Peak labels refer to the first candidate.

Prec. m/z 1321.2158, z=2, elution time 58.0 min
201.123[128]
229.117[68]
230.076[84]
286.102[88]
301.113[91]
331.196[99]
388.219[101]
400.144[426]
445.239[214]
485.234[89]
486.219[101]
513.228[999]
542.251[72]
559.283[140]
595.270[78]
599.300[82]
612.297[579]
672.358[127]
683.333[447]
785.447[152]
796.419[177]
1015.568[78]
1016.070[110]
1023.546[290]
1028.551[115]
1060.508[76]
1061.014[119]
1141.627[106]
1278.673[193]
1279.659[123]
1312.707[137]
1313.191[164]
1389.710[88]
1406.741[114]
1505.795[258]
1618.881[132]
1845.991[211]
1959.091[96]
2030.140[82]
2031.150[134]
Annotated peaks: 331.196: y3 +PSK, 388.219: y4 +G, 445.239: y5 +G, 559.283: y6 +N, 672.358: y7 +L, 785.447: y8 +I, 1141.627: y11 +IQD, 1278.673: y12 +H, 1406.741: y13 +Q, 1505.795: y14 +V, 1618.881: y15 +I, 1845.991: y17 +NL, 1959.091: y18 +I, 2030.140: y19 +A, 1015.568: y19++, 286.102: b3 +[Acetyl]-GAD, 400.144: b4 +N, 513.228: b5 +L, 612.297: b6 +V, 683.333: b7 +A, 796.419: b8 +I, 1023.546: b10 +NL, 542.251: y6-NH3, 1389.710: y13-NH3, 595.270: b6-NH3, 485.234: a5, 1312.707: precursor-NH3++, 201.123: int(DI-CO), 229.117: int(DI), 230.076: int(DN), 301.113: int(ADN), 1016.070: y19++ M+1, 2031.150: y19 M+1
Proposed peptides: {"[Acetyl]-GADNLVAINLIVQHIQDILNGGPSK": "99%"}
Monoisotopic mass: 2640.4235 Da
Source protein: Uridine-cytidine kinase 2 (UCK2, Q9BZX2)
Neutral mass: 2640.417 Da
Stretches of unproven order: G1-D3, N9-L10, I15-D17, P23-K25

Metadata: The sample was obtained from Homo sapiens. The peptides result from digestion with trypsin. Fragmentation technique: HCD.